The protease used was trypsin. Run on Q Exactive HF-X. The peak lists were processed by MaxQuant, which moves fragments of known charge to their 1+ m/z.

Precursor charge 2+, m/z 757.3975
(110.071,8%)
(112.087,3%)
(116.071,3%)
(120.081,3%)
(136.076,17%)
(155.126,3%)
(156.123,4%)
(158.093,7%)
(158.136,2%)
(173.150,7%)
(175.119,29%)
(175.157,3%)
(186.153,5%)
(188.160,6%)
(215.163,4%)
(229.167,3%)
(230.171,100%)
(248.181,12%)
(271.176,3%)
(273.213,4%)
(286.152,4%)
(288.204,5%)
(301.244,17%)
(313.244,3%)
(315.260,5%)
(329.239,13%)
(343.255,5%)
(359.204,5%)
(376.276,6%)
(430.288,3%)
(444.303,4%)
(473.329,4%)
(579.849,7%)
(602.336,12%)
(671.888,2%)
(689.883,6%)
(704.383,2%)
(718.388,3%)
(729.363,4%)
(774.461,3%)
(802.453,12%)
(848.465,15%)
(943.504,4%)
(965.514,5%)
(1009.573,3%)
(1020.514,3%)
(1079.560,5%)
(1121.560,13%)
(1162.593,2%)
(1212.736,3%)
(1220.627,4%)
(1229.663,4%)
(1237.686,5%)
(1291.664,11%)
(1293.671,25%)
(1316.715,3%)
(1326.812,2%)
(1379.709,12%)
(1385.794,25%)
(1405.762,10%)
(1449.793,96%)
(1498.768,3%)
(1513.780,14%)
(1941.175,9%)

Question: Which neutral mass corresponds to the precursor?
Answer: M = (m/z − 1.00728) × 2 = 1512.780 Da.

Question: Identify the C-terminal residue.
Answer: Arginine, R.

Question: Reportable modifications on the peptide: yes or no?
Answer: Yes, the following: a TMT 6/10/11-plex tag on the N-terminus and oxidation on M9.

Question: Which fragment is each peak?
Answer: [(175.119, "y1"), (288.204, "y2"), (329.239, "b1"), (430.288, "b2"), (602.336, "b4"), (802.453, "b6"), (965.514, "b7"), (1079.560, "b8"), (158.093, "y1-NH3"), (271.176, "y2-NH3"), (848.465, "y7-CH4SO"), (1020.514, "y9-CH4SO"), (1121.560, "y10-CH4SO"), (1162.593, "b9-CH4SO"), (301.244, "a1"), (774.461, "a6"), (112.087, "imm R-NH3"), (136.076, "imm Y"), (230.171, "cleaved tag")]

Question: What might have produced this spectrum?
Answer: (+229.16)-VTGDTVYNM(+15.99)LR
Reliability: 0.99

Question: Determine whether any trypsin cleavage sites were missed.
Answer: Zero.